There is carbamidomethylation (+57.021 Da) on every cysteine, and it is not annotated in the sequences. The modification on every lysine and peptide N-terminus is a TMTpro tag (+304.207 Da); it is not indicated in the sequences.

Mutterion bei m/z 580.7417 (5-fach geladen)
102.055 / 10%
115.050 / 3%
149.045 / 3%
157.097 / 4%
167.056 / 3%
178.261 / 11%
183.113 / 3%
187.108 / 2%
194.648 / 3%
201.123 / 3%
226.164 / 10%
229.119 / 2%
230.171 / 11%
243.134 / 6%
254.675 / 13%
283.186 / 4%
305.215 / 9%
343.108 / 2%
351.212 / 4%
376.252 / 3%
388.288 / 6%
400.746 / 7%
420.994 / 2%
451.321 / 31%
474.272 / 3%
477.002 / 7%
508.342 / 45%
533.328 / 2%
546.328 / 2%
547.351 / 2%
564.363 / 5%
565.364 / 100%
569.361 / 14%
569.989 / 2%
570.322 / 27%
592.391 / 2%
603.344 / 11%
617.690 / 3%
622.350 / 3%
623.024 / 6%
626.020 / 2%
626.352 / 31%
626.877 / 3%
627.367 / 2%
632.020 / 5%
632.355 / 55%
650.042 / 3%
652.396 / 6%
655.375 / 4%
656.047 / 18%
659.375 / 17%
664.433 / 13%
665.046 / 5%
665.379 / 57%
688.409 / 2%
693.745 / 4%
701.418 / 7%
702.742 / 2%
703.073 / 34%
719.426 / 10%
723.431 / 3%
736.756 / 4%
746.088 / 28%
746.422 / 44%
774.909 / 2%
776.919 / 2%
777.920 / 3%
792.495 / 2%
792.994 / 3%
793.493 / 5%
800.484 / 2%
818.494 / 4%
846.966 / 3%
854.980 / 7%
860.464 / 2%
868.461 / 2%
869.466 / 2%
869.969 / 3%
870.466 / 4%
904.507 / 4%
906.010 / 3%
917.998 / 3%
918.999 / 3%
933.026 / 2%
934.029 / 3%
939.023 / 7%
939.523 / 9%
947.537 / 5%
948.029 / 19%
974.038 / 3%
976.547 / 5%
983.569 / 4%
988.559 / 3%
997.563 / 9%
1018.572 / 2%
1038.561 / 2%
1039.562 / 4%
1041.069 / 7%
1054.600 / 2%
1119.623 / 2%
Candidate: ATLKDDRGQDVSVLEVGGK
Posterior probability: 99%
Mods: only the fixed ones
Error: +4.3 ppm
Intensity explained: 66%
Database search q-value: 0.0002
Protein match: Myomesin 2 (Myom2, Q14BI5)
Protein's organism: Mus musculus
Precursor neutral mass: 2898.672 Da
Order not fixed by the main ion series: T2-D5, G8-D10
Peak labels: [(102.06, "imm(E)"), (115.05, "internal GG"), (157.10, "internal VG"), (187.11, "internal VS"), (201.12, "internal EV-CO"), (226.16, "y1^2"), (229.12, "internal EV"), (243.13, "internal LE"), (254.68, "y2^2"), (283.19, "y3^2"), (305.22, "cleaved tag"), (376.25, "b1"), (451.32, "y1"), (508.34, "y2"), (547.35, "y3-H2O"), (565.36, "y3"), (569.36, "b5^2"), (570.32, "b10^3"), (603.34, "b11^3"), (626.88, "b6^2"), (632.36, "b12^3"), (664.43, "y4"), (665.38, "b13^3"), (703.07, "b14^3"), (746.09, "b15^3"), (746.42, "y12^2"), (854.98, "b10^2"), (904.51, "b11^2"), (939.02, "b12-H2O^2"), (939.52, "b12-NH3^2"), (948.03, "b12^2"), (988.56, "b13-H2O^2"), (997.56, "b13^2")]

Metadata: This one is from Mus musculus. Sample conditions: material: heart. Protease for the digest: trypsin. Recorded with HCD fragmentation (instrument: Orbitrap Fusion Lumos).